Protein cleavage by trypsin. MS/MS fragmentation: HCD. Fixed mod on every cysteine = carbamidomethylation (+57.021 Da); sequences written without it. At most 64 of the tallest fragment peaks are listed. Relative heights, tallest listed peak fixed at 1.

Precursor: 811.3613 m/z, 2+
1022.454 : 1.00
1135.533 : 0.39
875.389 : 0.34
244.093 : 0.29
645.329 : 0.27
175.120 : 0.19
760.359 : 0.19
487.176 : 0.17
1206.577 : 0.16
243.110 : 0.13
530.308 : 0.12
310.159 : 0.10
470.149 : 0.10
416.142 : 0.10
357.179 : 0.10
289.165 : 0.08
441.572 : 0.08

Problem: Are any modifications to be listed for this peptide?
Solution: Nope.

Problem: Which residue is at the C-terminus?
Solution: Arginine, written R.

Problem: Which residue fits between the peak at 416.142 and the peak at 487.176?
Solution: A difference of 71.034 is observed; it matches alanine (A), residue mass 71.037.

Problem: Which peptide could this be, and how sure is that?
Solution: GDQDAIFDDDIQNR
Match probability: 99%

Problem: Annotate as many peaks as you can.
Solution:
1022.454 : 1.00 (y8)
1135.533 : 0.39 (y9)
875.389 : 0.34 (y7)
244.093 : 0.29 (DQ internal)
645.329 : 0.27 (y5)
175.120 : 0.19 (y1)
760.359 : 0.19 (y6)
487.176 : 0.17 (b5)
1206.577 : 0.16 (y10)
243.110 : 0.13 (QN internal)
530.308 : 0.12 (y4)
310.159 : 0.10 (?)
470.149 : 0.10 (b5-NH3)
416.142 : 0.10 (b4)
357.179 : 0.10 (DIQ internal)
289.165 : 0.08 (y2)
441.572 : 0.08 (?)

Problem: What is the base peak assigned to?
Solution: m/z 1022.454 represents y8, namely the last 8 residues (FDDDIQNR), charge 1+.

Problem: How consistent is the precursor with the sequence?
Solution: Theoretical m/z 811.3581; mass error +4.0 ppm.

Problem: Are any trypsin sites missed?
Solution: No missed cleavages.

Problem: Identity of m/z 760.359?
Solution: You are looking at y6 at m/z 760.359, which corresponds to the last 6 residues (DDIQNR), charge 1+.